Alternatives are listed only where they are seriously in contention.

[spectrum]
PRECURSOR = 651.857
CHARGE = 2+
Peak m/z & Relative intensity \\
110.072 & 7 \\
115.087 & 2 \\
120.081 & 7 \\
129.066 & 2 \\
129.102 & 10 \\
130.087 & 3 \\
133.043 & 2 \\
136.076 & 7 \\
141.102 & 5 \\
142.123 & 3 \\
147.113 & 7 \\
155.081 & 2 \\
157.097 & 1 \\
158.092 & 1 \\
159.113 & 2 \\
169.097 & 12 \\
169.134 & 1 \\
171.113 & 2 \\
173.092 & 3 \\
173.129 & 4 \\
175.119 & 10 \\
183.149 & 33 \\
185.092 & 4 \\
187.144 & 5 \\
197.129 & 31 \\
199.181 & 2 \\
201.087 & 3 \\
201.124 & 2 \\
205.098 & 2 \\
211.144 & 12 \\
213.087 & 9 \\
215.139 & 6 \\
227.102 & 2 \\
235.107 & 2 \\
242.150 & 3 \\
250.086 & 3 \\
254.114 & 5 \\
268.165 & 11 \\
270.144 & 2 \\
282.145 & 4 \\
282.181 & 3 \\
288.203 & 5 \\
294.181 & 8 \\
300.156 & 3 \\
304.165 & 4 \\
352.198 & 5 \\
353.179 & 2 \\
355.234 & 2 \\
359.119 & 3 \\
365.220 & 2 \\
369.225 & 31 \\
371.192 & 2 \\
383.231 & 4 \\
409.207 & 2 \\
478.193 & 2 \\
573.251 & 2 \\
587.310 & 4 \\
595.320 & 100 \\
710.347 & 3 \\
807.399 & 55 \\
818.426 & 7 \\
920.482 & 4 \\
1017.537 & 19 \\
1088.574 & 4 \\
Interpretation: LTAPIPDPEPPR (secure, 99%)
Monoisotopic mass: 1301.6980 Da; Bond coverage: 8 of 11; Observed mass: 1301.699 Da; Residues whose order the peaks leave open: L1-T2, P8-E9
Assigned peaks: 595.32 -> y5, 807.40 -> y7, 183.15 -> internal PI-CO, 197.13 -> b2-H2O, 369.23 -> y3, 1017.54 -> y9, 211.14 -> internal PI, 169.10 -> internal AP, 268.17 -> b3-H2O, 175.12 -> y1, 213.09 -> internal PD, 215.14 -> b2, 187.14 -> a2, 141.10 -> internal AP-CO, 352.20 -> y3-NH3, 1088.57 -> y10, 920.48 -> y8, 185.09 -> internal PD-CO, 383.23 -> b4, 282.18 -> internal API, 173.09 -> internal TA, 710.35 -> y6, 270.14 -> internal TAP, 227.10 -> internal PE, 365.22 -> b4-H2O, 355.23 -> a4, 155.08 -> internal TA-H2O, 158.09 -> y1-NH3

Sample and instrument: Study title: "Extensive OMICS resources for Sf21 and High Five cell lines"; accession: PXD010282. Organisms in this study: Spodoptera frugiperda and Trichoplusia ni. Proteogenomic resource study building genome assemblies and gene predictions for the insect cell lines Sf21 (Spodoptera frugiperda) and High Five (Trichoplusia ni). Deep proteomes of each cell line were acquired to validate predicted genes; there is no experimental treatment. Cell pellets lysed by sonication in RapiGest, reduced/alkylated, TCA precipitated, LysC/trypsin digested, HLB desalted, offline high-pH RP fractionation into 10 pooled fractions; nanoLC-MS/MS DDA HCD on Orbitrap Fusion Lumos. The proteins had been digested by trypsin. Multiply charged fragments may be listed at their singly charged m/z, since the data were charge-deconvoluted.